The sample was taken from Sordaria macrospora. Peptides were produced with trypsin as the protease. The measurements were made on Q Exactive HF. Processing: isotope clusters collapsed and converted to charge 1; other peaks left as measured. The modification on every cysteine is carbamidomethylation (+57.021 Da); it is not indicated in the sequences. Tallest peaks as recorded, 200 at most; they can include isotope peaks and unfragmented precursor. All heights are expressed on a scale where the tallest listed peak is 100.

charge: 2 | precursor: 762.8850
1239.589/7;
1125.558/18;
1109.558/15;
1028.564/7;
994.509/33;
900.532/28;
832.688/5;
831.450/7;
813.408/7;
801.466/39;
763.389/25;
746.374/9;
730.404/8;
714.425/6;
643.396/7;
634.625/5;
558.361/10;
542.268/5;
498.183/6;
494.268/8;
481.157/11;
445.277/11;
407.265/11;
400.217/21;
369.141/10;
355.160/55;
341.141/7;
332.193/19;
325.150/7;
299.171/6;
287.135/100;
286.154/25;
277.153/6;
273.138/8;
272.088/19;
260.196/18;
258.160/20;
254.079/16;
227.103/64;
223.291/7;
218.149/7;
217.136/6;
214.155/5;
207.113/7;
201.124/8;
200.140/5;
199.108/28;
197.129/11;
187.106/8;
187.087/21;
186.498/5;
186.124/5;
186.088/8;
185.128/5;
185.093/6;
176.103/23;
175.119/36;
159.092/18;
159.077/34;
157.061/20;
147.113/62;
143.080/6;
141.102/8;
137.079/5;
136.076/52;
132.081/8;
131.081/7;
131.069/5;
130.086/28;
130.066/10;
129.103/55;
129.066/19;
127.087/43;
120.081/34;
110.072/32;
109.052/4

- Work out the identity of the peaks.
  y1-H2O = 129.103 | y1-NH3 = 130.086 | a2 = 131.081 | imm Y = 136.076 | imm Y isotope = 137.079 | y1 = 147.113 | b2 = 159.077 | y2-H2O = 200.140 | y2-NH3 = 201.124 | y2 = 218.149 | b3 = 287.135 | int. GQI = 299.171 | y3 = 332.193 | b4 = 400.217 | y4 = 445.277 | y5 = 558.361 | y7 = 730.404 | y8 = 831.450 | y9 = 994.509 | y10 = 1125.558

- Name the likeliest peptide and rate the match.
    TGQIMYTGDILNAK, probability 90%